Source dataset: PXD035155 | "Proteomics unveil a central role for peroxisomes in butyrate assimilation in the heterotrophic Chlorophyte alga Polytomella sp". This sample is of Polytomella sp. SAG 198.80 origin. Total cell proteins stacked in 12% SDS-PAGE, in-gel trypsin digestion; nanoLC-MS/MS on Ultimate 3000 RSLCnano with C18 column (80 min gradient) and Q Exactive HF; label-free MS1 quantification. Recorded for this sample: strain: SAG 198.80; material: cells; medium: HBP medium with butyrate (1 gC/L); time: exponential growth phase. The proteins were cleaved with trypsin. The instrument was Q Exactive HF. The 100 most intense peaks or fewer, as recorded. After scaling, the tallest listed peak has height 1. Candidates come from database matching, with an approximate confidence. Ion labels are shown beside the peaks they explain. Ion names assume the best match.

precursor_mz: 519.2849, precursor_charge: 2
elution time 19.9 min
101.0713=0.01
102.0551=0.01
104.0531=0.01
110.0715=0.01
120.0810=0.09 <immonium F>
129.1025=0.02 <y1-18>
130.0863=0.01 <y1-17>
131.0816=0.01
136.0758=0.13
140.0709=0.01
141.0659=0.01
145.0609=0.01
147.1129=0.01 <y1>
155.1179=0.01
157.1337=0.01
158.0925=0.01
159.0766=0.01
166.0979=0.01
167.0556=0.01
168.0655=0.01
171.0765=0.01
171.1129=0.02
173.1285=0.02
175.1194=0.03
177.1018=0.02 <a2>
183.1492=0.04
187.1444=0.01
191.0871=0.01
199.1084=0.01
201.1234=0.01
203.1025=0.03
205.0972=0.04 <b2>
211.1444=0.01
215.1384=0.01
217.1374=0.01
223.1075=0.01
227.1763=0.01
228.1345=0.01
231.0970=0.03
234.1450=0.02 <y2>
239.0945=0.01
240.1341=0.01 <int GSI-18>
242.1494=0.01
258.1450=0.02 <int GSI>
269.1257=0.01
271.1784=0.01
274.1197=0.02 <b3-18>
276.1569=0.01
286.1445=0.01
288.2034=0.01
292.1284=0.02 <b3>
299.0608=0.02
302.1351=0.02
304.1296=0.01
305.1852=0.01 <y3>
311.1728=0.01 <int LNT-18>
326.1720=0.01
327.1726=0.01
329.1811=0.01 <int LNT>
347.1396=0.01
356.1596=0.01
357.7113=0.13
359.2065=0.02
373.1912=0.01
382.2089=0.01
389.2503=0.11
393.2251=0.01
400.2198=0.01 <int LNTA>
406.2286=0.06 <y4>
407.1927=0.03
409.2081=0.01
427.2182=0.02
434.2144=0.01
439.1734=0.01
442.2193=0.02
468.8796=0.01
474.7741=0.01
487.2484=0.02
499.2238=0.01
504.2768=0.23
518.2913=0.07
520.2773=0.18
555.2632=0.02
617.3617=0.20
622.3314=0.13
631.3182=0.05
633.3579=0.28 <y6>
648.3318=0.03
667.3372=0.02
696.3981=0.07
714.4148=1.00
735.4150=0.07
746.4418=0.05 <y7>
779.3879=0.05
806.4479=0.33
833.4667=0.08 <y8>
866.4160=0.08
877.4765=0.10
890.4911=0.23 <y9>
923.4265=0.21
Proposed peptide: FGSILNTASK
Est. probability: 0.99
Modified residues: none | Calculated mass: 1036.5553 Da | Explained intensity: 21% | Bonds covered: 8 of 9 | Observed mass: 1036.555 Da